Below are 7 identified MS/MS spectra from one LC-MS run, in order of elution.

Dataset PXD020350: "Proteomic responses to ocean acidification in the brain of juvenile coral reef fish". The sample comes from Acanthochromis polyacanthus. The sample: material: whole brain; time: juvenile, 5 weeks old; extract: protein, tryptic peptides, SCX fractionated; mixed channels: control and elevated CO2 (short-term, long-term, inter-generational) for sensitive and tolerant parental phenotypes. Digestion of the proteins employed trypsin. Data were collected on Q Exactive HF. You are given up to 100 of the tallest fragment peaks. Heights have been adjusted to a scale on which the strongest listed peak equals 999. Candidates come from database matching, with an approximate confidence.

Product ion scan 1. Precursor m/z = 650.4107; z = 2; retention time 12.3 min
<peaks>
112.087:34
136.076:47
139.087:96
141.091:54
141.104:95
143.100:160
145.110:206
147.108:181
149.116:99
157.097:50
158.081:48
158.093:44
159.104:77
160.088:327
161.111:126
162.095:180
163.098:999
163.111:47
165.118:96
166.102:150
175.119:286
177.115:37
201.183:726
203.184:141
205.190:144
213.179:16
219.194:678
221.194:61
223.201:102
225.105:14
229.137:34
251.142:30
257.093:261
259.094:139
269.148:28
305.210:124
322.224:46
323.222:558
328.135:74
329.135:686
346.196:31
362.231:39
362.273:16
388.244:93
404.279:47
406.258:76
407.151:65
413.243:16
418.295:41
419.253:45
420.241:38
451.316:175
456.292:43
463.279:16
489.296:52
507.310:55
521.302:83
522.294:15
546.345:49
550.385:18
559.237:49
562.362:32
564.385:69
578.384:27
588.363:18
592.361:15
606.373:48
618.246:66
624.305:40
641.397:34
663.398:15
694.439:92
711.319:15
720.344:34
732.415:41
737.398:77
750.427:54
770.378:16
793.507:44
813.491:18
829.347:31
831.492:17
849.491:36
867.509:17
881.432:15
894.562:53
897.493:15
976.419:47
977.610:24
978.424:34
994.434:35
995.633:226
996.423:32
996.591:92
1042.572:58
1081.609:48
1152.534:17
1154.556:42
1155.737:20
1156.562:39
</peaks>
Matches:
  (+304.21)-TTVGSVK(+304.21) (confidence 0.90)
Calculated monoisotopic mass: 1298.8019 Da; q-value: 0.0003
Marked peaks: 451.316 = y1, 550.385 = y2, 694.439 = y4, 793.507 = y5, 894.562 = y6, 406.258 = b1, 507.310 = b2, 606.373 = b3, 663.398 = b4, 750.427 = b5, 849.491 = b6, 489.296 = b2-H2O, 588.363 = b3-H2O, 732.415 = b5-H2O, 831.492 = b6-H2O, 578.384 = a3, 641.397 = precursor-H2O 2+, 305.210 = tag ion

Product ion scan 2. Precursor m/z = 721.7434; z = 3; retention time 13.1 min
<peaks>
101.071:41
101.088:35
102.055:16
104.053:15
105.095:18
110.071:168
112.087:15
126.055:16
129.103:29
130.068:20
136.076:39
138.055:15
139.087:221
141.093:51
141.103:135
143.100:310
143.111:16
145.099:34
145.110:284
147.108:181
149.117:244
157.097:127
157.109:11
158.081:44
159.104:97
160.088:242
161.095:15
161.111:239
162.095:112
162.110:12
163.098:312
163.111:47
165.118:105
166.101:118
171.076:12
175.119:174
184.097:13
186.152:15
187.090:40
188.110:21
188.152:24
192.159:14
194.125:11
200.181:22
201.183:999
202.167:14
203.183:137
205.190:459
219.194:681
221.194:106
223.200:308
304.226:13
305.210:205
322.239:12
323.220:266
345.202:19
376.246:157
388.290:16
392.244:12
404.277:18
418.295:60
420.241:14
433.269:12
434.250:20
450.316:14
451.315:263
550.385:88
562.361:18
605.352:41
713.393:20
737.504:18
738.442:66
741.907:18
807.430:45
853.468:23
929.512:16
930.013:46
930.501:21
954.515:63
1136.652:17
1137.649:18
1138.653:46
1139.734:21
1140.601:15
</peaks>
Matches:
  (+304.21)-AK(+304.21)TNADTDGMVK(+304.21) (confidence 0.90)
Calculated monoisotopic mass: 2162.2133 Da; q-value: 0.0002
Marked peaks: 451.315 = y1, 550.385 = y2, 738.442 = y4, 853.468 = y5, 954.515 = y6, 376.246 = b1, 605.352 = b6 2+, 713.393 = b8 2+, 741.907 = b9 2+, 807.430 = b10 2+, 104.053 = Imm-M, 305.210 = tag ion

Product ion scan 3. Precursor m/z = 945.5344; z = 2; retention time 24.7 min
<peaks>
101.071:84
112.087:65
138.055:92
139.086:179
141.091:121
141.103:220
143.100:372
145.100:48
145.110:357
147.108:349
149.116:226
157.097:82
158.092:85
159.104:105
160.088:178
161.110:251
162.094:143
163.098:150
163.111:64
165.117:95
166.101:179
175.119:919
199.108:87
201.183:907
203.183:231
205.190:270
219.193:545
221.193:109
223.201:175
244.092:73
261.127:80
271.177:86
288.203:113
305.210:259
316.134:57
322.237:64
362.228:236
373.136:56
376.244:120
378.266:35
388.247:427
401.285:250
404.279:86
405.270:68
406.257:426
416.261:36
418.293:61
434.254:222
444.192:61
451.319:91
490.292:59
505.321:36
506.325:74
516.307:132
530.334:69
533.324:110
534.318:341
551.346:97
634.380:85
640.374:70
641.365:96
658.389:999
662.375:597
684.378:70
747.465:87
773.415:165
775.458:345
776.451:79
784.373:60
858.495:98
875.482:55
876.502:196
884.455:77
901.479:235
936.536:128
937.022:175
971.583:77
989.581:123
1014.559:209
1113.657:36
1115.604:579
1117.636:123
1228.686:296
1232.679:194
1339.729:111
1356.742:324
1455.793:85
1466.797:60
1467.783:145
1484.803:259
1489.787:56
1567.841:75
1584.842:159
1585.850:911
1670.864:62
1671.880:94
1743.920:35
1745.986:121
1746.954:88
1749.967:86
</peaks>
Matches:
  (+304.21)-TQQITLQDQEIIR (confidence 0.99)
Calculated monoisotopic mass: 1889.0525 Da; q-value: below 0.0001
Marked peaks: 175.119 = y1, 288.203 = y2, 401.285 = y3, 530.334 = y4, 658.389 = y5, 773.415 = y6, 901.479 = y7, 1014.559 = y8, 1115.604 = y9, 1228.686 = y10, 1356.742 = y11, 1484.803 = y12, 406.257 = b1, 534.318 = b2, 662.375 = b3, 775.458 = b4, 876.502 = b5, 989.581 = b6, 1117.636 = b7, 1232.679 = b8, 1489.787 = b10, 158.092 = y1-NH3, 271.177 = y2-NH3, 640.374 = y5-H2O, 641.365 = y5-NH3, 884.455 = y7-NH3, 1339.729 = y11-NH3, 1466.797 = y12-H2O, 1467.783 = y12-NH3, 516.307 = b2-H2O, 858.495 = b5-H2O, 971.583 = b6-H2O, 1584.842 = b11-H2O, 1585.850 = b11-NH3, 378.266 = a1, 506.325 = a2, 634.380 = a3, 747.465 = a4, 936.536 = precursor-H2O 2+, 937.022 = precursor-NH3 2+, 244.092 = internal QD, 373.136 = internal DQE, 101.071 = Imm-Q, 112.087 = Imm-R-NH3, 305.210 = tag ion

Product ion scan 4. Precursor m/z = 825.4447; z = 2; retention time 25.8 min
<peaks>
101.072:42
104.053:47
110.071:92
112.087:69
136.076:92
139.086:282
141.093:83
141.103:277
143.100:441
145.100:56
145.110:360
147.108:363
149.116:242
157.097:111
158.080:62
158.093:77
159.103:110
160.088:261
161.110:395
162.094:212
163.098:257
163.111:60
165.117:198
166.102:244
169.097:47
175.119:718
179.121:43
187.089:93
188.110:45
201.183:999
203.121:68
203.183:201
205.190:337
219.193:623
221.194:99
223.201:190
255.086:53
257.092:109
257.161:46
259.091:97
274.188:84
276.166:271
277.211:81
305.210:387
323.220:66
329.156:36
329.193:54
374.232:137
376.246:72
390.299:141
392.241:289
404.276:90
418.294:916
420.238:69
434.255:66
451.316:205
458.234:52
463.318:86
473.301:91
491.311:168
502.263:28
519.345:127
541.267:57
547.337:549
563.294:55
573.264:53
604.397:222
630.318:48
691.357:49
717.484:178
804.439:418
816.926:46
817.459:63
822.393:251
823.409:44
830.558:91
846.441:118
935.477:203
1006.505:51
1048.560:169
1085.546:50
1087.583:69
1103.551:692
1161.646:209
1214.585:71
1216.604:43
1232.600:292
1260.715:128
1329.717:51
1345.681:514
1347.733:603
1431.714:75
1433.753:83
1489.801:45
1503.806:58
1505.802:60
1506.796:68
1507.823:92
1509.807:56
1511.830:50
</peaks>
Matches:
  (+304.21)-LEPSDLQMSAVR (confidence 0.99)
Calculated monoisotopic mass: 1648.8761 Da; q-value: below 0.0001
Marked peaks: 175.119 = y1, 274.188 = y2, 563.294 = y5, 691.357 = y6, 804.439 = y7, 1006.505 = y9, 1103.551 = y10, 1232.600 = y11, 418.294 = b1, 547.337 = b2, 846.441 = b5, 1087.583 = b7, 158.093 = y1-NH3, 257.161 = y2-NH3, 1085.546 = y10-H2O, 1214.585 = y11-H2O, 390.299 = a1, 519.345 = a2, 816.926 = precursor-NH3 2+, 101.072 = Imm-Q, 104.053 = Imm-M, 112.087 = Imm-R-NH3, 305.210 = tag ion

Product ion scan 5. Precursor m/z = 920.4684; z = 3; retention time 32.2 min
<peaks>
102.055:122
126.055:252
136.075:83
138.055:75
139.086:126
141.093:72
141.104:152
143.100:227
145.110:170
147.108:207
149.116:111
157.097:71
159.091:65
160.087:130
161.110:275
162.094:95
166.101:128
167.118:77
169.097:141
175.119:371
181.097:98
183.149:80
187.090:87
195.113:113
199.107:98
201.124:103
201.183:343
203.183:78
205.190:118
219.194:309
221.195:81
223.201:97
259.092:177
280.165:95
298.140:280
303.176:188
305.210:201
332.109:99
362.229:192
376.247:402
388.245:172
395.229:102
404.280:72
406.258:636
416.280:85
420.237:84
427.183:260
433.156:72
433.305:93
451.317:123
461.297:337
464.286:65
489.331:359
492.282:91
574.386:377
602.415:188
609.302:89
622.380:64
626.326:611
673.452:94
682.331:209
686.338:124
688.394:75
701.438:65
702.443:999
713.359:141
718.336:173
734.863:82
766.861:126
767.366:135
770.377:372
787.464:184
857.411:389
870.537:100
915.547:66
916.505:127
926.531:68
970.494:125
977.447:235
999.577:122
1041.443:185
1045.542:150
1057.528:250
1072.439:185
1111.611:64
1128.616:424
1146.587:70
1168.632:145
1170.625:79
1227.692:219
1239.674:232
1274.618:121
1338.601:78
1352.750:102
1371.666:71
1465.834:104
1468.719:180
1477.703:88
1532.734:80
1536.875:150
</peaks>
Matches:
  (+304.21)-GVIQPAEEVPPPTVPM(+15.99)DYSWAR (confidence 0.99)
Calculated monoisotopic mass: 2758.3943 Da; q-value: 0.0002
Marked peaks: 175.119 = y1, 682.331 = y5, 1041.443 = y8, 1338.601 = y11, 718.336 = y12 2+, 1532.734 = y13, 766.861 = y13 2+, 362.229 = b1, 461.297 = b2, 574.386 = b3, 702.443 = b4, 870.537 = b6, 999.577 = b7, 1128.616 = b8, 1227.692 = b9, 977.447 = y8-CH4SO, 1274.618 = y11-CH4SO, 1371.666 = y12-CH4SO, 686.338 = y12-CH4SO 2+, 1468.719 = y13-CH4SO, 734.863 = y13-CH4SO 2+, 433.305 = a2, 298.140 = internal PAE, 395.229 = internal PPTV, 427.183 = internal PAEE, 492.282 = internal PPPTV, 102.055 = Imm-E, 136.075 = Imm-Y, 159.091 = Imm-W, 305.210 = tag ion, 767.366 = y13 2+ isotope
Probable co-eluting peptide: (+304.21)-ALIAGGGAPEIELAVR, 2+, precursor 921.04. Ions: 489.331 = b2, 602.415 = b3, 673.452 = b4, 926.531 = y8, 1111.611 = y11, 1168.632 = y12, 1239.674 = y13, 1352.750 = y14, 1465.834 = y15

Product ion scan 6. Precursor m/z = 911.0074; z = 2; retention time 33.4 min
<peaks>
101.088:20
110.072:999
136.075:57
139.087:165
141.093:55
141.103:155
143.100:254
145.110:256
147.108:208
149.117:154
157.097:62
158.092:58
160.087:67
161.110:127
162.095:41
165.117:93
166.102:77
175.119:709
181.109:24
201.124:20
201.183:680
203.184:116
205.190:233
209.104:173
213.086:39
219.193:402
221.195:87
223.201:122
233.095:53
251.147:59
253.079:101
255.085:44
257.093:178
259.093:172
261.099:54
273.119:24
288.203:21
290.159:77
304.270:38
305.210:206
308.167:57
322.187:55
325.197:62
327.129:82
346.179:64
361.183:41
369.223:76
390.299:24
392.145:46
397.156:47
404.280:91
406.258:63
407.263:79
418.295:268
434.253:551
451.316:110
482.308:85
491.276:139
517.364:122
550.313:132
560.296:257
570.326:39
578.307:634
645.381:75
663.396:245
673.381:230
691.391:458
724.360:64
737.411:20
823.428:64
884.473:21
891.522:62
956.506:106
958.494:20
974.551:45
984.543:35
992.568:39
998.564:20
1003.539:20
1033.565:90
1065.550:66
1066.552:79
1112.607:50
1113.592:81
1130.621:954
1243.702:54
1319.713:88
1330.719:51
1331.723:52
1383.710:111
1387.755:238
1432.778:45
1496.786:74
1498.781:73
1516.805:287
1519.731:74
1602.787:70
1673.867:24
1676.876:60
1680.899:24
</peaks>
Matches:
  (+304.21)-EGSIPPLVYSIADR (confidence 0.99)
Calculated monoisotopic mass: 1819.9987 Da; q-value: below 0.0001
Marked peaks: 175.119 = y1, 361.183 = y3, 724.360 = y6, 823.428 = y7, 1033.565 = y9, 1130.621 = y10, 1243.702 = y11, 1387.755 = y13, 434.253 = b1, 491.276 = b2, 578.307 = b3, 691.391 = b4, 158.092 = y1-NH3, 273.119 = y2-NH3, 1112.607 = y10-H2O, 1113.592 = y10-NH3, 560.296 = b3-H2O, 673.381 = b4-H2O, 406.258 = a1, 550.313 = a3, 663.396 = a4, 407.263 = internal PPLV, 570.326 = internal PPLVY, 136.075 = Imm-Y, 305.210 = tag ion

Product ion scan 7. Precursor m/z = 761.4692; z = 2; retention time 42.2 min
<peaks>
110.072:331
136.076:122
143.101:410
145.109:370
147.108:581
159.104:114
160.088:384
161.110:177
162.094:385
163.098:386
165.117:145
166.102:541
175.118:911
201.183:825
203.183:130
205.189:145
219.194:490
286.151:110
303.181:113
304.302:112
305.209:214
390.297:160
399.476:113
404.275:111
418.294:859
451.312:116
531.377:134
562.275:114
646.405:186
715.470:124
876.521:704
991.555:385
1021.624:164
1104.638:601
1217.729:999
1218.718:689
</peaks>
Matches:
  (+304.21)-LLDYLVVVGAR (confidence 0.99)
Calculated monoisotopic mass: 1520.9233 Da; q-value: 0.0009
Marked peaks: 175.118 = y1, 303.181 = y3, 876.521 = y8, 991.555 = y9, 1104.638 = y10, 418.294 = b1, 531.377 = b2, 646.405 = b3, 1021.624 = b6, 286.151 = y3-NH3, 390.297 = a1, 136.076 = Imm-Y, 305.209 = tag ion